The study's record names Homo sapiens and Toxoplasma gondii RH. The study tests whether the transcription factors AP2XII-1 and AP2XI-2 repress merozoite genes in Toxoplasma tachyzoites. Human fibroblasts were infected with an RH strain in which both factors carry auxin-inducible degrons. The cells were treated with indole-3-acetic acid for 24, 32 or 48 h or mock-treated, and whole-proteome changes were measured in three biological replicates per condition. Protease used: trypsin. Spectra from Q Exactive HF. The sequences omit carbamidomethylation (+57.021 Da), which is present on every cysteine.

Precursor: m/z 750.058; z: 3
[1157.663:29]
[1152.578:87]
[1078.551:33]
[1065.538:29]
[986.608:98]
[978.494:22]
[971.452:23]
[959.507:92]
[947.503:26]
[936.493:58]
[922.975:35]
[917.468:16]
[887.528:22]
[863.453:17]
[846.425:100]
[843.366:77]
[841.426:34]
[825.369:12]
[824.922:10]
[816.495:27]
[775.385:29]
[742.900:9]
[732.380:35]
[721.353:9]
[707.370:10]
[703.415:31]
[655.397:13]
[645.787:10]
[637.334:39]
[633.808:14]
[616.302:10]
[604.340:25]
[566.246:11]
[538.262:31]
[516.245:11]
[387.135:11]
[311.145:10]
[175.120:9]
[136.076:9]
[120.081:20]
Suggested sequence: RGTAGNFAAISDEAAIVATIGSR, 0.90
Elemental formula: C95H158N30O33; Calculated mass: 2247.1608 Da; Intensity explained: 33%; Source protein: Putative transmembrane protein (BN1205_003750, B6KH38); Location: 176-198; Stretches of unproven order: R1-A8, S11-A14, A18-S22
Marked peaks:
[1157.663:29] <n/a>
[1152.578:87] <n/a>
[1078.551:33] <n/a>
[1065.538:29] <n/a>
[986.608:98] <n/a>
[978.494:22] <n/a>
[971.452:23] <n/a>
[959.507:92] <b10>
[947.503:26] <n/a>
[936.493:58] <n/a>
[922.975:35] <y19-H2O 2+>
[917.468:16] <n/a>
[887.528:22] <y9>
[863.453:17] <n/a>
[846.425:100] <b9>
[843.366:77] <n/a>
[841.426:34] <n/a>
[825.369:12] <n/a>
[824.922:10] <n/a>
[816.495:27] <y8>
[775.385:29] <b8>
[742.900:9] <n/a>
[732.380:35] <n/a>
[721.353:9] <n/a>
[707.370:10] <n/a>
[703.415:31] <y7>
[655.397:13] <n/a>
[645.787:10] <n/a>
[637.334:39] <n/a>
[633.808:14] <n/a>
[616.302:10] <n/a>
[604.340:25] <y6>
[566.246:11] <n/a>
[538.262:31] <n/a>
[516.245:11] <n/a>
[387.135:11] <n/a>
[311.145:10] <n/a>
[175.120:9] <y1>
[136.076:9] <n/a>
[120.081:20] <imm. F>
Likely interfering peptide: ISFSEWLVNNYK (2+, m/z 750.38): y4 538.262, y5 637.334, y7 936.493, y8 1065.538